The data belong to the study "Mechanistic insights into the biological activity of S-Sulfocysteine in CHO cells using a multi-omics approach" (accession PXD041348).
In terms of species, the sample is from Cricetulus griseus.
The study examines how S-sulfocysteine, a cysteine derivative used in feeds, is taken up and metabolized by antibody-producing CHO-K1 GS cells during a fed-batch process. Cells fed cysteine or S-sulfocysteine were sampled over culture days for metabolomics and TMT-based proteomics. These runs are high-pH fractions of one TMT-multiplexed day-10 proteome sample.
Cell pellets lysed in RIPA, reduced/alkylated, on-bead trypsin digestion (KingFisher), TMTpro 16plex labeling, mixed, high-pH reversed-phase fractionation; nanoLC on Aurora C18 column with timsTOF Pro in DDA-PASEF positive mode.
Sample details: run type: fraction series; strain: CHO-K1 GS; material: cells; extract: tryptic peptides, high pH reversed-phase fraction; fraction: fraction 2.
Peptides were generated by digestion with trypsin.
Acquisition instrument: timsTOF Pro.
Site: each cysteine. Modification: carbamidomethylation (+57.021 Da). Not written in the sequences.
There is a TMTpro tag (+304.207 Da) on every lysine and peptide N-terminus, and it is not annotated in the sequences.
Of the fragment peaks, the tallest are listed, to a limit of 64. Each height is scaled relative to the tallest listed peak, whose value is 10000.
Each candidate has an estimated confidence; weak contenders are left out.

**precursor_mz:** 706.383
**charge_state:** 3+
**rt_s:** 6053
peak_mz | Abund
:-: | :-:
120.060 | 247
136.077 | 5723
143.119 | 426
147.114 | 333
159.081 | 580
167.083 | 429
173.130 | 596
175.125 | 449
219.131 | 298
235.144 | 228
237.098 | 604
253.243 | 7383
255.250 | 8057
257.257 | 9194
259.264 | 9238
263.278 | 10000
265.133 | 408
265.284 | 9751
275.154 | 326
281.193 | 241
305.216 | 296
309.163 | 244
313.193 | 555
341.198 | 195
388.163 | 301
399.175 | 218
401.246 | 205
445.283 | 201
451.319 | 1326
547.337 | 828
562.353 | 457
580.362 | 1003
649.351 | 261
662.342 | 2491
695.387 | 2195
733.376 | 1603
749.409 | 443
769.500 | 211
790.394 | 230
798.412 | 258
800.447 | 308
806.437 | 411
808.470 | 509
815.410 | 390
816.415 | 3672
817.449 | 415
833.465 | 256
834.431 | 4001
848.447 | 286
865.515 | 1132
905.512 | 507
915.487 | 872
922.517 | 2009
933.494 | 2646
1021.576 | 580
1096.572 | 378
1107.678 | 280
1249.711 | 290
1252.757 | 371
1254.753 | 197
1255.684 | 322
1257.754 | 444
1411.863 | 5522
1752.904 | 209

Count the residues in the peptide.
14 amino acid residues.

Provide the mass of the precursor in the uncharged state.
2116.127 Da, where the mass equals 3 times (m/z − 1.00728).

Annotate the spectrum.
y1 = 451.32, y2 = 580.36, y3 = 695.39, y4 = 808.47, y6 = 922.52, y7 = 1021.58, b3 = 662.34, b4 = 733.38, b5 = 834.43, b6 = 933.49, b7 = 1096.57, y2-H2O = 562.35, b5-H2O = 816.42, b6-H2O = 915.49, imm. Y = 136.08, tag ion = 305.22

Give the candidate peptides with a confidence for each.
NQDATVYVGGLDEK
ID confidence: 0.99

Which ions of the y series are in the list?
y1, y2, y3, y4, y6 and y7.

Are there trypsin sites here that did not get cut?
There are none.

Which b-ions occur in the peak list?
b3, b4, b5, b6 and b7.

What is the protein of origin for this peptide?
Splicing factor 3B subunit 4 (Sf3b4, G3H2U6), residues 10 to 23.